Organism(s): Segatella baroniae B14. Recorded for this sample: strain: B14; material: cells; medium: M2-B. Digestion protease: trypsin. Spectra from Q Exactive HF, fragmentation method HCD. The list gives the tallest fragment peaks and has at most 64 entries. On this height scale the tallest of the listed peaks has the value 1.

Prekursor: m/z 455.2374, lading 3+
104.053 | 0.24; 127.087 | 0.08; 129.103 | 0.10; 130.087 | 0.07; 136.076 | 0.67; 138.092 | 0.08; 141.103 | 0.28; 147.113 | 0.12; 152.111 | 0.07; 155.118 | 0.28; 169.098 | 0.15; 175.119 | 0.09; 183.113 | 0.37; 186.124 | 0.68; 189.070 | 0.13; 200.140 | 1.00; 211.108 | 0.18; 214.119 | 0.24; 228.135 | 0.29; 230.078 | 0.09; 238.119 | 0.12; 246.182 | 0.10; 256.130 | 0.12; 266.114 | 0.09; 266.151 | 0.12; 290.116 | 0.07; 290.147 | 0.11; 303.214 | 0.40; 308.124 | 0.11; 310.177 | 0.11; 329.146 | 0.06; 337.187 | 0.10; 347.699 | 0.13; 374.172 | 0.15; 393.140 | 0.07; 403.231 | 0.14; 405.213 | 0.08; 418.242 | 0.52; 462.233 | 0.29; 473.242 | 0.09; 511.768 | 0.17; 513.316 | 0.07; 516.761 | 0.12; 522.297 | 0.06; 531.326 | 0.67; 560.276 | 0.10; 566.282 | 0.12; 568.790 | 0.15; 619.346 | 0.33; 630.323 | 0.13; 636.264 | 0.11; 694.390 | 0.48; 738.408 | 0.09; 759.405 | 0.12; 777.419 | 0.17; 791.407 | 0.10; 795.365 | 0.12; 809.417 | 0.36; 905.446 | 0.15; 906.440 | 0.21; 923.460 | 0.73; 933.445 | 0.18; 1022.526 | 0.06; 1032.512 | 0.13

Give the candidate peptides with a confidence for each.
NLNVNDYIDRK
Certainty: 99%

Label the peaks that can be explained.
200.140  a2
923.460  y7
186.124  internal NV-28
136.076  imm. Y
531.326  y4
418.242  y3
694.390  y5
303.214  y2
809.417  y6
228.135  b2
462.233  y7^2+
214.119  internal NV
906.440  y7-17
211.108  b2-17
511.768  y8^2+
568.790  y9^2+
905.446  y7-18
347.699  y5^2+
147.113  y1
560.276  y9-17^2+
791.407  y6-18
129.103  y1-18
230.078  internal ND
405.213  y6^2+
152.111  y2^2+
393.140  internal NDY
513.316  y4-18
130.087  y1-17
1022.526  y8
329.146  internal VND
Probable co-eluting peptide: MGTPFEVK [z=2] - b2 189.070, y2 246.182, b3 290.116, y4 522.297, y5 619.346, y7 777.419